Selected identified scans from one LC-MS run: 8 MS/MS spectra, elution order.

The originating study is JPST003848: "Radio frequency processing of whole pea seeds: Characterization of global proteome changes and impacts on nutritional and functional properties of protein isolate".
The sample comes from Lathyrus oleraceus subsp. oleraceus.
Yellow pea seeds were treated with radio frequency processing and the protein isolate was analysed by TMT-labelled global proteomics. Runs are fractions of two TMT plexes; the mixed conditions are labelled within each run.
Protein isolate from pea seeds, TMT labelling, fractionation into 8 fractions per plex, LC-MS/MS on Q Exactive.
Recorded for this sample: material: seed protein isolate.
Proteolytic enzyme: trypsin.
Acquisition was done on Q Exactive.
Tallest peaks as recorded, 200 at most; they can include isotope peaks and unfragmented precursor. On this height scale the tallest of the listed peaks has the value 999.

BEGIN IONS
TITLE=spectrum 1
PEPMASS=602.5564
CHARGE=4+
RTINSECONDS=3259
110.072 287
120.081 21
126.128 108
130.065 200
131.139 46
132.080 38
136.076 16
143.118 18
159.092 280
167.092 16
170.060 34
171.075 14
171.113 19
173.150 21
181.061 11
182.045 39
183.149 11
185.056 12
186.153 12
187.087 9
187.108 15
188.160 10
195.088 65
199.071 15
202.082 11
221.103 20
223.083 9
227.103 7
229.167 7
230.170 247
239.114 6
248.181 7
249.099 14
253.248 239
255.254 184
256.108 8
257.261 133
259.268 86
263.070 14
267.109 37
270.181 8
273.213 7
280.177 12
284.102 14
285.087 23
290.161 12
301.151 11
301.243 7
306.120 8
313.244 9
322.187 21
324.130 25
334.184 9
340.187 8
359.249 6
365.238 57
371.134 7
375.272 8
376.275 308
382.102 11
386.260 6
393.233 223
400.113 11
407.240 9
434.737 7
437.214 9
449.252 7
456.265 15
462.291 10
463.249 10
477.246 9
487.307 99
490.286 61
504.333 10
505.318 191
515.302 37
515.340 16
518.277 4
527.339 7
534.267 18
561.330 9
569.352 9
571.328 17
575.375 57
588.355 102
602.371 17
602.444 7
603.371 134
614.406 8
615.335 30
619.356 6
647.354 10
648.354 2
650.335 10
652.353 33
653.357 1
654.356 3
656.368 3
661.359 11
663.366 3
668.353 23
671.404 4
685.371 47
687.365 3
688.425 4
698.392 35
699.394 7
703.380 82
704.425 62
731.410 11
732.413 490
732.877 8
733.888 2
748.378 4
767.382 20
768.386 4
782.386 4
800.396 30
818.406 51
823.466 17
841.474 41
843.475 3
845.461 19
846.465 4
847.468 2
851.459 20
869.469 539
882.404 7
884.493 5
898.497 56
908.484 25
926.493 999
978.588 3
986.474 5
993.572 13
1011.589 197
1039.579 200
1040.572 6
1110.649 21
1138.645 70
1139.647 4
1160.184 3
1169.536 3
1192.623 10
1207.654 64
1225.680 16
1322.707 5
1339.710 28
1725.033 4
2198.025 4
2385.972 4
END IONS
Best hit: (tmt)-YPIEHGIVSNWDDM(ox)EK(tmt)
Match confidence: 99%
Lower-ranked matches: nothing close
PTMs: a TMT 6/10/11-plex tag on the N-terminus, oxidation on M14 and a TMT 6/10/11-plex tag on K16; Explained intensity: 72%; Bonds covered: 14 of 15
Ion assignments: y(1)+ = 376.275, y(2)+ = 505.318, y(3)+ = 652.353, y(4)+ = 767.382, y(5)+ = 882.404, b(1)+ = 393.233, b(2)+ = 490.286, b(4)+ = 732.413, b(5)+ = 869.469, b(6)+ = 926.493, b(7)+ = 1039.579, b(8)+ = 1138.645, b(9)+ = 1225.680, b(10)+ = 1339.710, y(1)-NH3+ = 359.249, y(2)-H2O+ = 487.307, y(3)-CH4SO+ = 588.355, y(4)-CH4SO+ = 703.380, y(5)-CH4SO+ = 818.406, b(5)-H2O+ = 851.459, b(6)-H2O+ = 908.484, b(10)-H2O++ = 661.359, a(1)+ = 365.238, a(2)+ = 462.291, a(3)+ = 575.375, a(5)+ = 841.474, a(6)+ = 898.497, a(7)+ = 1011.589, a(8)+ = 1110.649, internal GI-CO = 143.118, internal HG-CO = 167.092, internal GI = 171.113, internal VS = 187.108, internal HG = 195.088, internal SN = 202.082, internal EH-CO = 239.114, internal EH-H2O = 249.099, internal DM(ox) = 263.070, internal EH = 267.109, internal GIV = 270.181, internal VSN = 301.151, internal EHG-H2O = 306.120, internal EHG = 324.130, internal PIE = 340.187, internal HGIV = 407.240, internal IEHG = 437.214, internal PIEH = 477.246, internal PIEHG = 534.267, internal PIEHGI = 647.354, Imm-H = 110.072, Imm-Y = 136.076, Imm-W = 159.092, cleaved tag = 230.170, reporter = 126.128, reporter = 131.139, internal PIEHGI iso1 = 648.354, y(3)+ iso1 = 653.357, y(4)+ iso1 = 768.386, b(8)+ iso1 = 1139.647

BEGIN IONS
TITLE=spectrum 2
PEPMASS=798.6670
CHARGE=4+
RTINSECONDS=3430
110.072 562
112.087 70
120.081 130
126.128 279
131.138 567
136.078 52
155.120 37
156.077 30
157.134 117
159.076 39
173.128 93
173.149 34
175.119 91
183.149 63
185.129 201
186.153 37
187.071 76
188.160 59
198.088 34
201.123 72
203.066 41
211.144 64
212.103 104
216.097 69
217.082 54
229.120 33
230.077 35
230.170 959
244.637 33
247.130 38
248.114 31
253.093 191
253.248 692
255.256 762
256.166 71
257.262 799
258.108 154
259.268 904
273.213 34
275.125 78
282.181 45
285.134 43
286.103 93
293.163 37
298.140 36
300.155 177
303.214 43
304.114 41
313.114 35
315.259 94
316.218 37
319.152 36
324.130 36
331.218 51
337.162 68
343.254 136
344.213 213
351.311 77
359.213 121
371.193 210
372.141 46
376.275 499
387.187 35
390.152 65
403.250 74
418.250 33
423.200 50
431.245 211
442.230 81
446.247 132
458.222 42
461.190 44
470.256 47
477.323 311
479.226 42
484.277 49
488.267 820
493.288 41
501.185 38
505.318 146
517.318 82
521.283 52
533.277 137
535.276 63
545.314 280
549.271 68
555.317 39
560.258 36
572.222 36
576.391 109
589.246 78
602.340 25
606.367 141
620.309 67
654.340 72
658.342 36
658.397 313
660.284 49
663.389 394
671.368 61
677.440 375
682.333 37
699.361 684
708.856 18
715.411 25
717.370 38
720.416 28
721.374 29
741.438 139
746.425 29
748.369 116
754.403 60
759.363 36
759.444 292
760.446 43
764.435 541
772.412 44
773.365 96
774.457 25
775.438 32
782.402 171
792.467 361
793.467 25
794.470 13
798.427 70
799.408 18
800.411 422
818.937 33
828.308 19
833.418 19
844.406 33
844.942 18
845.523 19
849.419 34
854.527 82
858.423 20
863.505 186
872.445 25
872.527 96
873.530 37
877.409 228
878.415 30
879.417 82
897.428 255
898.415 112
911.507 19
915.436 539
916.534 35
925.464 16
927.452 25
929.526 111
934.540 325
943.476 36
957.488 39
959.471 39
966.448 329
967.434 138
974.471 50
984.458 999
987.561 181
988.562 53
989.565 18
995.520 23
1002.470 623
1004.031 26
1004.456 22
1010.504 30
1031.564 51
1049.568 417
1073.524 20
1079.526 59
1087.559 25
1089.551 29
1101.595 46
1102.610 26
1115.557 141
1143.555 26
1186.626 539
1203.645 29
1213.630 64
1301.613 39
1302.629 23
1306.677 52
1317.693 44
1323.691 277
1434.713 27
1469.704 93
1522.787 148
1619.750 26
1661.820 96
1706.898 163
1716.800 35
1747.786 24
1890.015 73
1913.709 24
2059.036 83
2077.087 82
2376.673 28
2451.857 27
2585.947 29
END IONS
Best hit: (tmt)-NSGPNTDSLADALAIAQHHDAVTGTEK(tmt)
Match confidence: 99%
Lower-ranked matches: nothing close
PTMs: a TMT 6/10/11-plex tag on the N-terminus and a TMT 6/10/11-plex tag on K27; Explained intensity: 55%; Bonds covered: 21 of 26; Source protein: Alpha-mannosidase (KIW84_033128, A0A9D4XW30); Species: Pisum sativum
Ion assignments: y(1)+ = 376.275, y(2)+ = 505.318, y(3)+ = 606.367, y(4)+ = 663.389, y(5)+ = 764.435, y(6)+ = 863.505, y(7)+ = 934.540, y(8)+ = 1049.568, y(9)+ = 1186.626, y(10)+ = 1323.691, y(12)+ = 1522.787, y(14)+ = 1706.898, y(18)+ = 2077.087, b(1)+ = 344.213, b(2)+ = 431.245, b(3)+ = 488.267, b(5)+ = 699.361, b(6)+ = 800.411, b(7)+ = 915.436, b(8)+ = 1002.470, b(9)+ = 1115.557, b(11)+ = 1301.613, y(5)-H2O+ = 746.425, y(7)-H2O+ = 916.534, y(8)-H2O+ = 1031.564, y(11)-NH3+ = 1434.713, y(11)-H2O++ = 717.370, y(14)-H2O++ = 844.942, b(3)-H2O+ = 470.256, b(5)-NH3+ = 682.333, b(6)-H2O+ = 782.402, b(7)-H2O+ = 897.428, b(7)-NH3+ = 898.415, b(8)-H2O+ = 984.458, a(1)+ = 316.218, a(2)+ = 403.250, a(5)+ = 671.368, a(6)+ = 772.412, a(8)+ = 974.471, a(9)+ = 1087.559, internal LA-CO = 157.134, internal TG = 159.076, internal SL-CO = 173.128, internal LA = 185.129, internal AD = 187.071, internal NT-H2O = 198.088, internal SL = 201.123, internal DS = 203.066, internal PN = 212.103, internal NT = 216.097, internal TD = 217.082, internal HH-CO = 247.130, internal HD = 253.093, internal ALA = 256.166, internal ADA = 258.108, internal HH = 275.125, internal TDS-H2O = 286.103, internal LAD = 300.155, internal TDS = 304.114, internal HDA = 324.130, internal AQH = 337.162, internal LADA = 371.193, internal DSLA = 387.187, internal HHD = 390.152, internal HDAV = 423.200, internal HHDA = 461.190, Imm-H = 110.072, cleaved tag = 230.170, reporter = 126.128, reporter = 131.138
Another precursor seems to contribute: (tmt)-ESVLTLDNTNFHDTVTK(tmt) [z=3] - b(2)+ = 446.247, y(2)+ = 477.323, b(3)+ = 545.314, y(3)+ = 576.391, b(4)+ = 658.397, y(4)+ = 677.440, b(5)+ = 759.444, y(5)+ = 792.467, b(6)+ = 872.527, y(6)+ = 929.526, b(7)+ = 987.561, b(8)+ = 1101.595

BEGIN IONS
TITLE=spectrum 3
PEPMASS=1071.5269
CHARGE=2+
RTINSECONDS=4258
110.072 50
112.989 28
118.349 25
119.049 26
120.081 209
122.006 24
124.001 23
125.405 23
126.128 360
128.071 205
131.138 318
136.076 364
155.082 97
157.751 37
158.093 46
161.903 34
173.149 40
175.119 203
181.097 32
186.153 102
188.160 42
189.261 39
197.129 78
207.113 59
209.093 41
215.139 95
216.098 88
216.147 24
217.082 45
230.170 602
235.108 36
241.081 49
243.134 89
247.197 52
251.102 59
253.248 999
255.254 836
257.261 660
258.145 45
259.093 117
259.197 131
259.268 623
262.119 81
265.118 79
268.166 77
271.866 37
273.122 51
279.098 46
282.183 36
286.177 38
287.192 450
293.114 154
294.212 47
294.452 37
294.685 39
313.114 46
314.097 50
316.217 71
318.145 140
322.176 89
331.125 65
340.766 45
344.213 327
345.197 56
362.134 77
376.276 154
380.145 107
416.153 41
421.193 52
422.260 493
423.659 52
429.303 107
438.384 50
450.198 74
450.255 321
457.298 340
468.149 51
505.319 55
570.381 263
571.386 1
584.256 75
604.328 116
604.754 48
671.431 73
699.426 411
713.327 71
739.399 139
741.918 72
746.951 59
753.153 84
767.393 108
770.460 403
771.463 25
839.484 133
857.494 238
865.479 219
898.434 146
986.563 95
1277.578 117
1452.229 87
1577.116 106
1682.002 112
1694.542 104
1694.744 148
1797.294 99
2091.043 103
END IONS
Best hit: (tmt)-GYPGYMYTDLATIYER
Match confidence: 90%
Lower-ranked matches: nothing close
PTMs: a TMT 6/10/11-plex tag on the N-terminus; Explained intensity: 32%; Bonds covered: 7 of 15
Ion assignments: y(1)+ = 175.119, y(7)+ = 865.479, b(1)+ = 287.192, b(2)+ = 450.255, b(4)+ = 604.328, b(5)+ = 767.393, b(6)+ = 898.434, b(9)+ = 1277.578, y(1)-NH3+ = 158.093, y(3)-NH3+ = 450.198, a(1)+ = 259.197, a(2)+ = 422.260, a(5)+ = 739.399, internal LAT-H2O = 268.166, internal LAT = 286.177, internal YPG = 318.145, internal YTD-H2O = 362.134, internal YTD = 380.145, Imm-Y = 136.076, cleaved tag = 230.170, reporter = 126.128, reporter = 131.138

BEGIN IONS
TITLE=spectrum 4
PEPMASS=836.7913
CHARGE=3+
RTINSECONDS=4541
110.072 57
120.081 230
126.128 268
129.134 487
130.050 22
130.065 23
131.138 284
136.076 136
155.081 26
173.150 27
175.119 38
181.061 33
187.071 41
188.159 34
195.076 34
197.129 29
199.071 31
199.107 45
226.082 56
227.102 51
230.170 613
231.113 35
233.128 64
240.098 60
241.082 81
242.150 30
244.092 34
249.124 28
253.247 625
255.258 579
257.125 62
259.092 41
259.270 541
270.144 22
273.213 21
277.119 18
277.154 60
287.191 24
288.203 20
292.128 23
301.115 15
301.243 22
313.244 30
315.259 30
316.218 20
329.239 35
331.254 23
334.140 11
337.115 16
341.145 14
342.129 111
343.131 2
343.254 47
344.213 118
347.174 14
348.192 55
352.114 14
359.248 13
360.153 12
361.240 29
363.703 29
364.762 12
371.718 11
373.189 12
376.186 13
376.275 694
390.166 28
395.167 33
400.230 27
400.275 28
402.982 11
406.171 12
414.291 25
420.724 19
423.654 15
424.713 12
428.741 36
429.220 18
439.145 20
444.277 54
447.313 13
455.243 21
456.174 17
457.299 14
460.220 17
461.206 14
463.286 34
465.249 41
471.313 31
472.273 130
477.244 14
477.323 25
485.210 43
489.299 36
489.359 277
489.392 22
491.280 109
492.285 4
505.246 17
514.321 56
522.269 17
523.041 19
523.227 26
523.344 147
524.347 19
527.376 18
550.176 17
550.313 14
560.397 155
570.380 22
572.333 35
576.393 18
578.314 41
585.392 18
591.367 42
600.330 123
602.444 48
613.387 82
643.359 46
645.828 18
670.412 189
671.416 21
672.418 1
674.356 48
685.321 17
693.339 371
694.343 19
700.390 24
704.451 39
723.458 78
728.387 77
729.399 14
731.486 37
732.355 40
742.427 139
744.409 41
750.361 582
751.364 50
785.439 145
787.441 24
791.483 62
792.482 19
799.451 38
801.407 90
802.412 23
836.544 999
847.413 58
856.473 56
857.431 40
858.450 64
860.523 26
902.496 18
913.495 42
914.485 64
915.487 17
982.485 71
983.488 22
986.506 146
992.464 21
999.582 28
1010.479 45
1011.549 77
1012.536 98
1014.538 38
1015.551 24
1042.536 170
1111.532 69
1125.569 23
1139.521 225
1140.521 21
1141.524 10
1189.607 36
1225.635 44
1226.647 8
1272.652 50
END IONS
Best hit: (tmt)-VANVEGGGEFTISSAEEIIK(tmt)
Match confidence: 99%
Lower-ranked matches: nothing close
PTMs: a TMT 6/10/11-plex tag on the N-terminus and a TMT 6/10/11-plex tag on K20; Explained intensity: 29%; Bonds covered: 15 of 19; Source protein: Glutaredoxin-dependent peroxiredoxin (KIW84_011122, A0A9D4YLS3); Species: Pisum sativum
Ion assignments: y(1)+ = 376.275, y(2)+ = 489.359, y(3)+ = 602.444, y(4)+ = 731.486, y(5)+ = 860.523, b(1)+ = 329.239, b(2)+ = 400.275, b(3)+ = 514.321, b(4)+ = 613.387, b(5)+ = 742.427, b(6)+ = 799.451, b(7)+ = 856.473, b(8)+ = 913.495, b(9)+ = 1042.536, b(10)+ = 1189.607, y(1)-NH3+ = 359.248, b(11)-H2O+ = 1272.652, a(1)+ = 301.243, a(4)+ = 585.392, a(9)+ = 1014.538, internal EGG-H2O = 226.082, internal EGG = 244.092, internal EGGG = 301.115, internal GEF = 334.140, Imm-F = 120.081, cleaved tag = 230.170, reporter = 126.128, reporter = 129.134, reporter = 131.138

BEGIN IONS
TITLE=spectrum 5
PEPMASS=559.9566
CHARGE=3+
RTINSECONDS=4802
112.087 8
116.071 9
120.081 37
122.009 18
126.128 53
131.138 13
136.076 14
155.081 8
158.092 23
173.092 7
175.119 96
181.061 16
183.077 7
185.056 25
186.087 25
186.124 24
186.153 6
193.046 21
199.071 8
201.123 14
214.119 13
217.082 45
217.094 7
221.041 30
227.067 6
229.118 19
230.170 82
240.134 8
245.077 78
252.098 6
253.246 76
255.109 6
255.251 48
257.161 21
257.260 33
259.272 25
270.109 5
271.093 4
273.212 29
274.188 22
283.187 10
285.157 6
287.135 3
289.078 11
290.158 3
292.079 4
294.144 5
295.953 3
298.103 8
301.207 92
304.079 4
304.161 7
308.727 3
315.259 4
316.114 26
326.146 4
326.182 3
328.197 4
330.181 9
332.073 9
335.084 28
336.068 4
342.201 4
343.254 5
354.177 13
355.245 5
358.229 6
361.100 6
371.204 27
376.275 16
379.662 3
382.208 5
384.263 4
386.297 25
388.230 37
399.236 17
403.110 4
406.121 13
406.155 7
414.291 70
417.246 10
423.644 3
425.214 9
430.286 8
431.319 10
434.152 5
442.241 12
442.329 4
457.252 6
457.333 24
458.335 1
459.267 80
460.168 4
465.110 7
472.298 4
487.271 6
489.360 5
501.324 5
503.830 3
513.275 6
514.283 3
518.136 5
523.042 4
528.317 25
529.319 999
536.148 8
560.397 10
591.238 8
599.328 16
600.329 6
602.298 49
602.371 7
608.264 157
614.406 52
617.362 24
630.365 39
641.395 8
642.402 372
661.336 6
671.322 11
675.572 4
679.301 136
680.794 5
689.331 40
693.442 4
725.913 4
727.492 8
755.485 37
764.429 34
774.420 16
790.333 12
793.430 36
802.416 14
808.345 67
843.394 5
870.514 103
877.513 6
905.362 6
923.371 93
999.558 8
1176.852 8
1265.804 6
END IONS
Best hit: [+229.1629]-AIDLIDEAC[+45.9877]ANVR
Match confidence: 90%
Lower-ranked matches: nothing close
Source protein: Chaperone protein ClpB1 (KIW84_041651, A0A9D4XAN9); Species: Pisum sativum
Ion assignments: y(1)+ = 175.119, y(2)+ = 274.188, y(3)+ = 388.230, y(4)+ = 459.267, y(5)+ = 608.264, y(6)+ = 679.301, y(7)+ = 808.345, y(8)+ = 923.371, y(12)++ = 689.331, b(1)+ = 301.207, b(2)+ = 414.291, b(3)+ = 529.319, b(4)+ = 642.402, b(5)+ = 755.485, b(6)+ = 870.514, b(7)+ = 999.558, y(1)-NH3+ = 158.092, y(2)-NH3+ = 257.161, y(3)-NH3+ = 371.204, y(4)-NH3+ = 442.241, y(5)-NH3+ = 591.238, y(7)-H2O+ = 790.333, y(8)-H2O+ = 905.362, a(1)+ = 273.212, a(2)+ = 386.297, a(3)+ = 501.324, a(4)+ = 614.406, a(5)+ = 727.492, internal AN = 186.087, internal NV-CO = 186.124, internal AC[+45.9877]-CO = 193.046, internal ID-CO = 201.123, internal NV = 214.119, internal DE-CO = 217.082, internal AC[+45.9877] = 221.041, internal DE-H2O = 227.067, internal ID = 229.118, internal DE = 245.077, internal ANV = 285.157, internal AC[+45.9877]A = 292.079, internal DEA-H2O = 298.103, internal DEA = 316.114, internal C[+45.9877]AN = 335.084, internal IDL = 342.201, internal AC[+45.9877]AN = 406.121, internal C[+45.9877]ANV = 434.152, internal DEAC[+45.9877] = 465.110, Imm-R-NH3 = 112.087, cleaved tag = 230.170, reporter = 126.128, reporter = 131.138

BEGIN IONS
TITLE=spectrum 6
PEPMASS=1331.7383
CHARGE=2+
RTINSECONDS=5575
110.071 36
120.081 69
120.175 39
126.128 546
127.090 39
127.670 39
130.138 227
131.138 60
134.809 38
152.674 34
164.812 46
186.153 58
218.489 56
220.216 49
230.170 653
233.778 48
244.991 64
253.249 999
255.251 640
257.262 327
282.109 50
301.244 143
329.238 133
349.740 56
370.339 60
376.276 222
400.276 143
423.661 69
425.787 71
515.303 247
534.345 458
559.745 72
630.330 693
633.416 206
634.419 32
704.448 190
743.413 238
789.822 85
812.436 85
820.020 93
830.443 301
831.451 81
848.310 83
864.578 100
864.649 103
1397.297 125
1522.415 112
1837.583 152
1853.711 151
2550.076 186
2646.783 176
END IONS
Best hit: (tmt)-VADDLSPSIVFIDEIDAVGTK(tmt)
Match confidence: 99%
Lower-ranked matches: nothing close
PTMs: a TMT 6/10/11-plex tag on the N-terminus and a TMT 6/10/11-plex tag on K21; Explained intensity: 53%; Bonds covered: 10 of 20
Ion assignments: y(1)+ = 376.276, y(3)+ = 534.345, y(4)+ = 633.416, y(5)+ = 704.448, b(1)+ = 329.238, b(2)+ = 400.276, b(3)+ = 515.303, b(4)+ = 630.330, b(5)+ = 743.413, b(6)+ = 830.443, b(6)-H2O+ = 812.436, a(1)+ = 301.244, Imm-F = 120.081, cleaved tag = 230.170, reporter = 126.128, reporter = 130.138, reporter = 131.138, y(4)+ iso1 = 634.419, b(6)+ iso1 = 831.451

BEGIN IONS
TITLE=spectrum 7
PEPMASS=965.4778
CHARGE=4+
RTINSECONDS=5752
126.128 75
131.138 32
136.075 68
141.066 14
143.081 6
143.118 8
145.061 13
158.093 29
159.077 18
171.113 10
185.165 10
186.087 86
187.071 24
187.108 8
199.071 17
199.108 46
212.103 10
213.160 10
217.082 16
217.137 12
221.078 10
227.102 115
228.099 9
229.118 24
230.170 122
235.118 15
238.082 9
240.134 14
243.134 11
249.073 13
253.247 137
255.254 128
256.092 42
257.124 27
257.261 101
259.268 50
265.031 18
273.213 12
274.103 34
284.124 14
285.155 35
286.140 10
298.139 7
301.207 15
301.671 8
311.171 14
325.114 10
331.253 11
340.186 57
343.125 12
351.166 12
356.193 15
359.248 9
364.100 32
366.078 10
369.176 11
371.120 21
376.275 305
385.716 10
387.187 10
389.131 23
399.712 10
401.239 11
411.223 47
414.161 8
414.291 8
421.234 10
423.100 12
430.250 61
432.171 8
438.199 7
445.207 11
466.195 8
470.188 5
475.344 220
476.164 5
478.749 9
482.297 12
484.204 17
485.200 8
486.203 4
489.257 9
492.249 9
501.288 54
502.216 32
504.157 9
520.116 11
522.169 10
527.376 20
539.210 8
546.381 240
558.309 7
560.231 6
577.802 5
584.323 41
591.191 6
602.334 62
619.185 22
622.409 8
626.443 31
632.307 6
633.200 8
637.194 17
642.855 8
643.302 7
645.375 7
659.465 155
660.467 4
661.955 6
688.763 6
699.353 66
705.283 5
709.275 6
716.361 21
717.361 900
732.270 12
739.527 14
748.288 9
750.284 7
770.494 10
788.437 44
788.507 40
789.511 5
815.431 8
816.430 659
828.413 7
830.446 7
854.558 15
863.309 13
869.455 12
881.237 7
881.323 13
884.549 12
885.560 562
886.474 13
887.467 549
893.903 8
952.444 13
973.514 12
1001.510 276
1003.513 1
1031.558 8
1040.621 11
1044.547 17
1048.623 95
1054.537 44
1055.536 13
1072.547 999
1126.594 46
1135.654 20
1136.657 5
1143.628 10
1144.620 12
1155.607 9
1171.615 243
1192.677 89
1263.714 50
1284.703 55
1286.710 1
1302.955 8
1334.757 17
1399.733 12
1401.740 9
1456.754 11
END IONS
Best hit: [+229.1629]-AEATDVANAVLDGTDC[+45.9877]VMLSGESAAGSYPELAVK[+229.1629]
Match confidence: 90%
Lower-ranked matches: nothing close
Source protein: Pyruvate kinase (KIW84_011328, A0A9D4YNY4); Species: Pisum sativum
Ion assignments: y(1)+ = 376.275, y(2)+ = 475.344, y(3)+ = 546.381, y(4)+ = 659.465, y(5)+ = 788.507, y(6)+ = 885.560, y(7)+ = 1048.623, y(8)+ = 1135.654, y(9)+ = 1192.677, y(10)+ = 1263.714, y(11)+ = 1334.757, b(1)+ = 301.207, b(2)+ = 430.250, b(3)+ = 501.288, b(4)+ = 602.334, b(5)+ = 717.361, b(6)+ = 816.430, b(7)+ = 887.467, b(8)+ = 1001.510, b(9)+ = 1072.547, b(10)+ = 1171.615, b(11)+ = 1284.703, b(12)+ = 1399.733, b(13)+ = 1456.754, y(1)-NH3+ = 359.248, y(5)-H2O+ = 770.494, b(4)-H2O+ = 584.323, b(5)-H2O+ = 699.353, b(7)-H2O+ = 869.455, b(9)-H2O+ = 1054.537, a(1)+ = 273.213, a(6)+ = 788.437, a(8)+ = 973.514, a(9)+ = 1044.547, a(10)+ = 1143.628, internal GT-H2O = 141.066, internal AA = 143.081, internal VA-CO = 143.118, internal SG = 145.061, internal AN-CO = 158.093, internal GT = 159.077, internal VA = 171.113, internal VL-CO = 185.165, internal AN = 186.087, internal GE = 187.071, internal TD-H2O = 199.071, internal PE-CO = 199.108, internal VL = 213.160, internal TD = 217.082, internal C[+45.9877]V-CO = 221.078, internal PE = 227.102, internal LD = 229.118, internal EL = 243.134, internal C[+45.9877]V = 249.073, internal DGT-H2O = 256.092, internal ANA = 257.124, internal DC[+45.9877] = 265.031, internal DGT = 274.103, internal VAN = 285.155, internal DVA = 286.140, internal PEL = 340.186, internal VANA = 356.193, internal DC[+45.9877]V = 364.100, internal TDC[+45.9877] = 366.078, internal ATDV = 387.187, internal DGTD = 389.131, internal PELA = 411.223, internal GTDC[+45.9877] = 423.100, Imm-Y = 136.075, cleaved tag = 230.170, reporter = 126.128, reporter = 131.138, y(4)+ iso1 = 660.467, y(5)+ iso1 = 789.511, b(9)-H2O+ iso1 = 1055.536, y(8)+ iso1 = 1136.657

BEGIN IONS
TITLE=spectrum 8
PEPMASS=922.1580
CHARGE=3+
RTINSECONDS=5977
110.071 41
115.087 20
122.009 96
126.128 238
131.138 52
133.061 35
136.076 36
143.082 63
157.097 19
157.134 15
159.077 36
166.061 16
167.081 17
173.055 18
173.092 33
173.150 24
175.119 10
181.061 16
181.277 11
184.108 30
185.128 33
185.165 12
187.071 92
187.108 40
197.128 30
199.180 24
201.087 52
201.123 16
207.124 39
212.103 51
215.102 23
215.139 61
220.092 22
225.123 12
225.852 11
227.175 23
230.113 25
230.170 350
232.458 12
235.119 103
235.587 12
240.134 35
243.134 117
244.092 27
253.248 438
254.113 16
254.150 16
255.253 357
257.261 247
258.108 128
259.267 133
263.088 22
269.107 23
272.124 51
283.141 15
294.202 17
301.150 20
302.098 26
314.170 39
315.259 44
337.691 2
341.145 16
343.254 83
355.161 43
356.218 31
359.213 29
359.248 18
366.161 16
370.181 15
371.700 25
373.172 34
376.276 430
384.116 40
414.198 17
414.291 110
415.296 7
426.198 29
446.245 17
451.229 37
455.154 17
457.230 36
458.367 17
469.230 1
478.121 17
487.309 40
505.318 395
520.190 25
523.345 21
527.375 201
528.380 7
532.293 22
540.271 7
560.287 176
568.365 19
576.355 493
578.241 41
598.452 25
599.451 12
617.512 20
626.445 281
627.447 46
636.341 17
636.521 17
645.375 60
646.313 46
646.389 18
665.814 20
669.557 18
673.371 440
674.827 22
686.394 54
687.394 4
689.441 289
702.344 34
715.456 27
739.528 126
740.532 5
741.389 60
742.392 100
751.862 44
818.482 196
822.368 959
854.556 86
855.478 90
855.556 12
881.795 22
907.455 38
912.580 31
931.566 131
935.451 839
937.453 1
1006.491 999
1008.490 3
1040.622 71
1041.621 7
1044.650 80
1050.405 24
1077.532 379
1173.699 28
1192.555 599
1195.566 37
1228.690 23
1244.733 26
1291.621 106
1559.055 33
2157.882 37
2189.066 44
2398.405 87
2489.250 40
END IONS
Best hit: [+229.1629]-ESNLC[+45.9877]LAADVGTAAELLEIAEK[+229.1629]
Match confidence: 90%
Lower-ranked matches: nothing close
Source protein: Uridine 5'-monophosphate synthase (KIW84_056101, A0A9D4WYE7); Species: Pisum sativum
Ion assignments: y(1)+ = 376.276, y(2)+ = 505.318, y(3)+ = 576.355, y(4)+ = 689.441, y(5)+ = 818.482, y(6)+ = 931.566, y(7)+ = 1044.650, y(8)+ = 1173.699, y(9)+ = 1244.733, b(1)+ = 359.213, b(2)+ = 446.245, b(3)+ = 560.287, b(4)+ = 673.371, b(5)+ = 822.368, b(6)+ = 935.451, b(7)+ = 1006.491, b(8)+ = 1077.532, b(9)+ = 1192.555, b(10)+ = 1291.621, y(1)-NH3+ = 359.248, y(2)-H2O+ = 487.309, a(3)+ = 532.293, a(4)+ = 645.375, a(6)+ = 907.455, internal AA-CO = 115.087, internal AA = 143.082, internal VG = 157.097, internal LA-CO = 157.134, internal GT = 159.077, internal TA = 173.092, internal LA = 185.128, internal AD = 187.071, internal DV-CO = 187.108, internal LL-CO = 199.180, internal AE = 201.087, internal GTA-H2O = 212.103, internal DV = 215.102, internal EL-CO = 215.139, internal EL-H2O = 225.123, internal LL = 227.175, internal GTA = 230.113, internal EL = 243.134, internal AAD = 258.108, internal LC[+45.9877] = 263.088, internal DVG = 272.124, internal GTAA = 301.150, internal AEL = 314.170, internal ELL = 356.218, internal DVGT = 373.172, cleaved tag = 230.170, reporter = 126.128, reporter = 131.138